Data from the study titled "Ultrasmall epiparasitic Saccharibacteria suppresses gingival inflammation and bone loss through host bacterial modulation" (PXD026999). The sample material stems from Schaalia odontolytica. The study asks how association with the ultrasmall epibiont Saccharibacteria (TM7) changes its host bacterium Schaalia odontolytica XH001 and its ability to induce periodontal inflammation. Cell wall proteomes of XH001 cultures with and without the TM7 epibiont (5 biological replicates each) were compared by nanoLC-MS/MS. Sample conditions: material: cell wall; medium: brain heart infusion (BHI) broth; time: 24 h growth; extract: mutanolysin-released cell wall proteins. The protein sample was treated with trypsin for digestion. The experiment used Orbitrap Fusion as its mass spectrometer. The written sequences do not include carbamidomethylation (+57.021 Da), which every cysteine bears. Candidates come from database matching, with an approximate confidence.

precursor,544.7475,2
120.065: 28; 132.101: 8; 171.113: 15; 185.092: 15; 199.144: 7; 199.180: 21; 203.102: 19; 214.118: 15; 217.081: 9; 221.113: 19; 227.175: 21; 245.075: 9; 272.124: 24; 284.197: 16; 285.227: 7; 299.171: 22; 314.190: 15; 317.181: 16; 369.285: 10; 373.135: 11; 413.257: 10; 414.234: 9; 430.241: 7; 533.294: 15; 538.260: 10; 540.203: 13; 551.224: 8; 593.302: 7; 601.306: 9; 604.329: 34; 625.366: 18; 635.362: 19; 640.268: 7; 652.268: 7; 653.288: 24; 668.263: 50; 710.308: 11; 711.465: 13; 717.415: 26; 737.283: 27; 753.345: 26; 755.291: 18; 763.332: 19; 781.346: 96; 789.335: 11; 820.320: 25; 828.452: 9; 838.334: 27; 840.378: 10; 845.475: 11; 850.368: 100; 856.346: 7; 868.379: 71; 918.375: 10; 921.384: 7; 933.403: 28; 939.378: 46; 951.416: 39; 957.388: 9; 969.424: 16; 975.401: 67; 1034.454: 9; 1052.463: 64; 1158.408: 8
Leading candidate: IGETHDGASTT
Probability: 0.50
Alternatives: LGETHDGASTT 0.50
Observed mass: 1087.480 Da
Peak assignments (top candidate): 120.065: y(1) | 171.113: b(2) | 203.102: y(2)-H2O | 221.113: y(2) | 538.260: b(5) | 653.288: b(6) | 710.308: b(7) | 763.332: b(8)-H2O | 781.346: b(8) | 789.335: y(8) | 840.378: a(9) | 850.368: b(9)-H2O | 868.379: b(9) | 918.375: y(9) | 951.416: b(10)-H2O | 957.388: y(10)-H2O | 969.424: b(10) | 975.401: y(10)